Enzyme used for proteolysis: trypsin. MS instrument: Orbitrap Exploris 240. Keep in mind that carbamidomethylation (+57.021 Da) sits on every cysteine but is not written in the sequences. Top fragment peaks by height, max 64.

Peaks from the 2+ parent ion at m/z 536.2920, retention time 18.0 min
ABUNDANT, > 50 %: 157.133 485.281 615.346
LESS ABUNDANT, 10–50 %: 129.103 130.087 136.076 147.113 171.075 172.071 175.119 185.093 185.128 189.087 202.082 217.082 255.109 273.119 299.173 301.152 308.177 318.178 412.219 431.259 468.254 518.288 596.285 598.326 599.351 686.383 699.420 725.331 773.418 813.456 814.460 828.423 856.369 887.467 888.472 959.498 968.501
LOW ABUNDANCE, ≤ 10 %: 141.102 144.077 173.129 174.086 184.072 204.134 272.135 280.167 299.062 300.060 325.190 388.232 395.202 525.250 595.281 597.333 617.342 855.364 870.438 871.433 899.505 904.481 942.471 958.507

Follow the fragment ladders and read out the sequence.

Precursor m/z 536.2920 at 2+ works out to 1070.569 Da neutral mass.

The y ladder begins at 19.018 (water plus a proton) and is read from the C-terminus:
y1 147.113: +128.095 = K
y2 204.134: +57.021 = G
y3 318.178: +114.044 = N
y4 431.259: +113.081 = L/I
y5 518.288: +87.029 = S
y6 615.346: +97.058 = P
y7 686.383: +71.037 = A
y8 773.418: +87.035 = S
y9 887.467: +114.049 = N
y10 958.507: +71.040 = A
MH+ exceeds the last y ion by 113.07, corresponding to L/I

Stepping through the b ions from the N-terminus, beginning from a proton (1.007):
b2 185.128: +184.121 = a gap (could be A + L/I, in either order)
b3 299.173: +114.045 = N

The peptide matched here is LANSAPSINGK; its mass is calculated as 1070.572 Da. The ladders do not distinguish L from I.

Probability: 0.99
Matched peaks: 129.10 y(1)-H2O, 130.09 y(1)-NH3, 144.08 internal NG-CO, 147.11 y(1), 157.13 a(2), 172.07 internal NG, 174.09 internal NS-CO, 184.07 internal NS-H2O, 185.09 internal PS, 185.13 b(2), 202.08 internal NS, 204.13 y(2), 255.11 internal ANS-H2O, 273.12 internal ANS, 299.17 b(3), 301.15 y(3)-NH3, 308.18 y(6)²⁺, 318.18 y(3), 412.22 internal PSIN, 431.26 y(4), 518.29 y(5), 597.33 y(6)-H2O, 598.33 y(6)-NH3, 615.35 y(6), 686.38 y(7), 773.42 y(8), 870.44 y(9)-NH3, 887.47 y(9), 958.51 y(10)